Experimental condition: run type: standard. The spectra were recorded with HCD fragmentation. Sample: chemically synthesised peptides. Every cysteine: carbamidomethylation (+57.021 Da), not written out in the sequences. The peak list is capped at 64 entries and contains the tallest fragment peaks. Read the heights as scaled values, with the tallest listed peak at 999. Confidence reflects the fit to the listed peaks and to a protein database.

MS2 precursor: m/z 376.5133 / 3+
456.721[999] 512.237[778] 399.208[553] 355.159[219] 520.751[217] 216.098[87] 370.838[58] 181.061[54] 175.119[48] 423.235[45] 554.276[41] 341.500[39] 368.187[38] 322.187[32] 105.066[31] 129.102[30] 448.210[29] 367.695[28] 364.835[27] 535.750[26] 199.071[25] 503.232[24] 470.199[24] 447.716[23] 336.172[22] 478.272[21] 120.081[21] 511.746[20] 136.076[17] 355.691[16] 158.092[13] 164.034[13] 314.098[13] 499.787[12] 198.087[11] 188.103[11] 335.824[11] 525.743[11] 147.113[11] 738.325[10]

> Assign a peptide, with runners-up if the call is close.
SQDSRMTFR
Confidence: firm

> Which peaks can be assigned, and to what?
456.721: y7++
512.237: y8-NH3++
399.208: y6++
520.751: y8++
216.098: b2+
370.838: precursor-NH3+++
175.119: y1+
423.235: y3+
554.276: y4+
322.187: y2+
448.210: y7-NH3++
199.071: b2-NH3+
447.716: y7-H2O++
120.081: imm F
511.746: y8-H2O++
355.691: y5++
158.092: y1-NH3+
314.098: b3-NH3+
198.087: b2-H2O+
188.103: a2+

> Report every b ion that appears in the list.
b2.

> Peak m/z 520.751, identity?
The ion at m/z 520.751 is y8++, corresponding to the last 8 residues (QDSRMTFR), charge 2+.